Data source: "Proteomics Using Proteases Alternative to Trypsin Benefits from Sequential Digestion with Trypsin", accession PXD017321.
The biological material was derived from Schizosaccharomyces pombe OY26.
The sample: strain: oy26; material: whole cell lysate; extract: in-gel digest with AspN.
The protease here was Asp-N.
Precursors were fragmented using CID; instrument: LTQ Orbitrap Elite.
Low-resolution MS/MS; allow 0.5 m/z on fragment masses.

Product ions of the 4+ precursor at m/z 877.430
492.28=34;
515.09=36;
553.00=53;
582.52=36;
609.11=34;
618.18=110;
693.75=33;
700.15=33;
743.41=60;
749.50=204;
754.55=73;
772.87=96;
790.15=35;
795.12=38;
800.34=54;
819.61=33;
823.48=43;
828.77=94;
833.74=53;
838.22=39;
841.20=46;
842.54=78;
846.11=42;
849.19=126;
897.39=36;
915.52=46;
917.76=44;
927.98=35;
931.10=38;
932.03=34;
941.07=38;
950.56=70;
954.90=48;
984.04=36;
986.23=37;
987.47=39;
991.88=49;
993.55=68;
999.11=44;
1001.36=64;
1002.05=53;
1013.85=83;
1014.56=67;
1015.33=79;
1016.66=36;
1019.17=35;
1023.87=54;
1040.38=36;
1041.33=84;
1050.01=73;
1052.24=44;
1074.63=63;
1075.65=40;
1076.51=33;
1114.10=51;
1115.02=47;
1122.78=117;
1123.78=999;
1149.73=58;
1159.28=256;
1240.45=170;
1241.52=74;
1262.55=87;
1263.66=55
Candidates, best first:
- DTRAKLDDIYAPFTNEEESSKFKEMLTKAE - 90%
Modified residues: none
Formula: C153H240N38O54S
Matched intensity: 22%
Cleavages seen: 8 of 29
Species: Schizosaccharomyces pombe
Precursor neutral mass: 3505.691 Da
Assignments: [(828.77, "y14++"), (950.56, "y16++"), (1074.63, "y18++"), (1122.78, "y19++"), (749.50, "y19+++"), (772.87, "y20+++"), (1240.45, "y21++"), (800.34, "b7"), (915.52, "b8"), (1262.55, "b11"), (1263.66, "b11 M+1")]